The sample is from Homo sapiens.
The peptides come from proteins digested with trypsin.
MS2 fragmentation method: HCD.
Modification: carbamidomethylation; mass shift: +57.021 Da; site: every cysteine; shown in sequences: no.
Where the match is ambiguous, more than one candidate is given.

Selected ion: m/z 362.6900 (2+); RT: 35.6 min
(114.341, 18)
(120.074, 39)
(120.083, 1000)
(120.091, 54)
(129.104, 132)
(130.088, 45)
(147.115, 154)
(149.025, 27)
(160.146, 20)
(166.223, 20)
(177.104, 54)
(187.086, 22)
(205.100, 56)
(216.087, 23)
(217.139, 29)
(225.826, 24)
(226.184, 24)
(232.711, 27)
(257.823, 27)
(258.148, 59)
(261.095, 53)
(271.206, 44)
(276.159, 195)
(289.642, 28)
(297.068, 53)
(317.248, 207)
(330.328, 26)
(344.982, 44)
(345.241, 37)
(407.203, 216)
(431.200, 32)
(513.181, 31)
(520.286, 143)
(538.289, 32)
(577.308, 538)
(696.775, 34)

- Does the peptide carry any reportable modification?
  No, nothing to report.

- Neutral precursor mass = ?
  First m/z − 1.00728, then × 2: 723.365 Da.

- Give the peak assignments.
  y1 (147.115), y2 (276.159), y3 (407.203), y4 (520.286), y5 (577.308), b2 (205.100), y1-H2O (129.104), y1-NH3 (130.088), y2-H2O (258.148), a2 (177.104), int(ME) (261.095), int(GIME) (431.200), immonium F (120.083)

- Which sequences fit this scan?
  FGIMEK
Estimated probability: 0.95

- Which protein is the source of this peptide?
  Large ribosomal subunit protein uL22m (MRPL22, Q9NWU5), residues 158 to 163; it is shared, with other genes numbering 1.

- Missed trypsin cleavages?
  No, none.

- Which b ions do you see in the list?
  b2.